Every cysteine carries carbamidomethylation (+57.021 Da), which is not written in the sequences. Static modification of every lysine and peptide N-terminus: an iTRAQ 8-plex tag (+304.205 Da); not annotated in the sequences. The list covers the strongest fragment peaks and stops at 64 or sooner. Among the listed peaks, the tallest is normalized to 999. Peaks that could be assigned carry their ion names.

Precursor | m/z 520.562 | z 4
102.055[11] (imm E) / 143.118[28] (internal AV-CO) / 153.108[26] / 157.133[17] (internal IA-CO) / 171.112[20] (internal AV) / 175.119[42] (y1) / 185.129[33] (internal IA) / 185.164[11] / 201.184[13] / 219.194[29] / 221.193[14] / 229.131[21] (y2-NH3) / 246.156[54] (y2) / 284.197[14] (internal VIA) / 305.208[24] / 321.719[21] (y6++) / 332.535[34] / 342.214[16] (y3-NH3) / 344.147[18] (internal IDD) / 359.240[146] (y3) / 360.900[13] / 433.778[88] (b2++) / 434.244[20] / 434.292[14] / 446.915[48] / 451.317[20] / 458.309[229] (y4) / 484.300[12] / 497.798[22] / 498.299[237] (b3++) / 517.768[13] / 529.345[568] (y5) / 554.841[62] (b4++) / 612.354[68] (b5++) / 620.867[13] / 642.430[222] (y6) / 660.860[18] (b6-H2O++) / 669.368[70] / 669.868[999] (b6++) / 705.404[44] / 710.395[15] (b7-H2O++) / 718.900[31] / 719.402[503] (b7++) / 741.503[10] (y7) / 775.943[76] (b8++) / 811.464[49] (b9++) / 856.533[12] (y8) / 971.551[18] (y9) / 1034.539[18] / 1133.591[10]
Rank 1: EKEIDDVIAVLAR, high
Matched intensity: 88%
Species: Phaeodactylum tricornutum
Precursor neutral mass: 2078.219 Da
Order not shown by the fragments: E1-K2

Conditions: The origin of the sample is Phaeodactylum tricornutum. Sample details: material: cells. Protein digestion was performed with trypsin. Instrument | LTQ Orbitrap Velos.